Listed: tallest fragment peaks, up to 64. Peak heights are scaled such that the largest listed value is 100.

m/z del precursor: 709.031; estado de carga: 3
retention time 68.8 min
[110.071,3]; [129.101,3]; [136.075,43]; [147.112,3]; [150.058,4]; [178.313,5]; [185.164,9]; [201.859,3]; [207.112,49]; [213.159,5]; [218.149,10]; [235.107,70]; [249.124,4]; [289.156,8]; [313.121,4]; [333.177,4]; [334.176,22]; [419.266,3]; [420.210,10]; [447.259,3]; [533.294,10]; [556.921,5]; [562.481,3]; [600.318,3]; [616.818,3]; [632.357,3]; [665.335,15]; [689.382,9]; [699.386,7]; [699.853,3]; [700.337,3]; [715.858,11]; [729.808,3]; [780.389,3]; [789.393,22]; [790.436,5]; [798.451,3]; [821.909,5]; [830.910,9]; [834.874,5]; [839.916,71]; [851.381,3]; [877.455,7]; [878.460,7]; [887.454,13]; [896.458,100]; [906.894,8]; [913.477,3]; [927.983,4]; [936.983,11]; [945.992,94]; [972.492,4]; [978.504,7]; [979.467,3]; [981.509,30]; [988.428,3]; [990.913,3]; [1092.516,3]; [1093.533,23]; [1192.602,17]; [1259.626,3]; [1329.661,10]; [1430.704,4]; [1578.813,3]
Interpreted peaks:
147.11  y1
218.15  y2
333.18  y3
420.21  y4
533.29  y5
632.36  y6
689.38  y7
790.44  y8
877.46  y9
978.50  y10
1093.53  y11
1192.60  y12
1329.66  y13
665.34  y13++
1430.70  y14
715.86  y14++
789.39  y15++
839.92  y16++
896.46  y17++
945.99  y18++
981.51  y19++
235.11  b2
334.18  b3
447.26  b4
129.10  y1-H2O
780.39  y15-H2O++
830.91  y16-H2O++
887.45  y17-H2O++
936.98  y18-H2O++
207.11  a2
419.27  a4
185.16  VL-CO internal
213.16  VL internal
249.12  TF internal
110.07  immonium H
136.08  immonium Y
878.46  y9 M+1
First choice: YAVLTFTHVDTSTGVLSDAK
Match confidence: 99%
PTMs: none
Explained intensity: 87%
Bonds covered: 19 of 19
Order not fixed by the main ion series: none

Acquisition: The study covers Yarrowia lipolytica and Rhodotorula toruloides. The digesting enzyme was trypsin. MS/MS fragmentation: HCD.